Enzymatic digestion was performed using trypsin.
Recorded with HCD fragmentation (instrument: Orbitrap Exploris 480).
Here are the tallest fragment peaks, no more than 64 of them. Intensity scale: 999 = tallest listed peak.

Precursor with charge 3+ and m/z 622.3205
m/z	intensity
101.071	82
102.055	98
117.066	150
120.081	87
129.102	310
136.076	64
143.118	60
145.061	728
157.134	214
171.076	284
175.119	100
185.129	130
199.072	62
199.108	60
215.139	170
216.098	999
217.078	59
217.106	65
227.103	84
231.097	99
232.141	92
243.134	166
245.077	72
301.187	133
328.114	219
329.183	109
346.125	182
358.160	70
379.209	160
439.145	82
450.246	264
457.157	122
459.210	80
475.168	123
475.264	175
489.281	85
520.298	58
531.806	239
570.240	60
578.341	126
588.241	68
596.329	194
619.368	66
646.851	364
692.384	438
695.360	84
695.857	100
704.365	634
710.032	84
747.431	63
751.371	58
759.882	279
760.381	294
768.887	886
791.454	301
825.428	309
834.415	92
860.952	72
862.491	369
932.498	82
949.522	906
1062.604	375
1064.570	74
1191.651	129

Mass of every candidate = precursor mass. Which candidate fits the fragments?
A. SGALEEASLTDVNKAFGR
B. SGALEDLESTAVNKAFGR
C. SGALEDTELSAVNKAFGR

Pick C, SGALEDTELSAVNKAFGR.

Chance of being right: 99%
Peak labels:
175.119 → y1
232.141 → y2
379.209 → y3
450.246 → y4
578.341 → y5
692.384 → y6
791.454 → y7
862.491 → y8
949.522 → y9
475.264 → y9 2+
1062.604 → y10
531.806 → y10 2+
1191.651 → y11
596.329 → y11 2+
646.851 → y12 2+
704.365 → y13 2+
768.887 → y14 2+
825.428 → y15 2+
860.952 → y16 2+
145.061 → b2
216.098 → b3
329.183 → b4
932.498 → y9-NH3
695.360 → y13-H2O 2+
695.857 → y13-NH3 2+
759.882 → y14-H2O 2+
117.066 → a2
301.187 → a4
157.134 → internal AL-CO
185.129 → internal AL
215.139 → internal LE-CO
231.097 → internal TE
243.134 → internal LE
245.077 → internal ED
328.114 → internal EDT-H2O
346.125 → internal EDT
358.160 → internal LED
459.210 → internal LEDT
475.168 → internal EDTE
102.055 → imm. E
120.081 → imm. F
760.381 → y14-H2O 2+ iso1